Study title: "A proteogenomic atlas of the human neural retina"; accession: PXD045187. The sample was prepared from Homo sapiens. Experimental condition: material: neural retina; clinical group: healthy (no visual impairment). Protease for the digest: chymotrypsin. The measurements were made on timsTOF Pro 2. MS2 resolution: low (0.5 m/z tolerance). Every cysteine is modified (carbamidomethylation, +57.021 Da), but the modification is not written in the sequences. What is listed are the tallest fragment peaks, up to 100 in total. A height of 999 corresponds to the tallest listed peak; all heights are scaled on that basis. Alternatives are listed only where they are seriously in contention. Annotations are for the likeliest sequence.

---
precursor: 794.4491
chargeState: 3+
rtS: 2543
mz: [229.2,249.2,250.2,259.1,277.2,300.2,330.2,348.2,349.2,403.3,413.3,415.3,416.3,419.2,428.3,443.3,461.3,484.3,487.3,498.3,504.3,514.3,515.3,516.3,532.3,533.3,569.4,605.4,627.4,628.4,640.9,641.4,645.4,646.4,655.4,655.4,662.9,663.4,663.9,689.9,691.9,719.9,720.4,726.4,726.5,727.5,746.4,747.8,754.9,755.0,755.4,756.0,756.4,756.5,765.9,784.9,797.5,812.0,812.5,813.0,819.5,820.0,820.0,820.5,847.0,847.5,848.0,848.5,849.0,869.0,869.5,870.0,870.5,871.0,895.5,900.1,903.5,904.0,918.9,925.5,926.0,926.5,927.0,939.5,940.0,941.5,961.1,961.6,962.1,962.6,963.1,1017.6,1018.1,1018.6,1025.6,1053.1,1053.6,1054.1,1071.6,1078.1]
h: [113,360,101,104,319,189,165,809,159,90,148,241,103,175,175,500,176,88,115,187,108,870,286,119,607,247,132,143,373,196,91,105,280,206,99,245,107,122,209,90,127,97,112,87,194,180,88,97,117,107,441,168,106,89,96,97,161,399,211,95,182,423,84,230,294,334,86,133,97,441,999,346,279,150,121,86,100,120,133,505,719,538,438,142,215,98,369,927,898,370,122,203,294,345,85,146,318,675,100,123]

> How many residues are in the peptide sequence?
23 amino acid residues.

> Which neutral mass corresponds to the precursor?
2380.325 Da = 3 × (m/z − 1.00728).

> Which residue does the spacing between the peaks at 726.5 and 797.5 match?
A residue mass of 71.0, that of alanine (A), matches the observed gap of 71.0.

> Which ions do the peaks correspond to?
229.2: y(2) +PL
300.2: y(3) +A
428.3: y(4) +K
655.4: y(6) +QV
726.5: y(7) +A
797.5: y(8) +A
1025.6: y(10) +EV
662.9: y(13)++ +NGK
755.4: y(15)++ +AL
869.0: y(17)++ +VE
926.0: y(18)++ +I
961.6: y(19)++ +A
1017.6: y(20)++ +L
1053.6: y(21)++ +A
277.2: b(2) +EF
348.2: b(3) +A
461.3: b(4) +L
532.3: b(5) +A
645.4: b(6) +I
259.1: b(2)-H2O
330.2: b(3)-H2O
443.3: b(4)-H2O
514.3: b(5)-H2O
627.4: b(6)-H2O
926.5: b(9)-H2O
249.2: a(2)
819.5: y(16)++ or b(16)-H2O++
515.3: b(5)-H2O M+1
533.3: b(5) M+1
628.4: b(6)-H2O M+1

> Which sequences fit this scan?
EFALAIVEALNGKEVAAQVKAPL, 0.99

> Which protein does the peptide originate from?
Parkinson disease protein 7 (PARK7, Q99497), residues 163 to 185.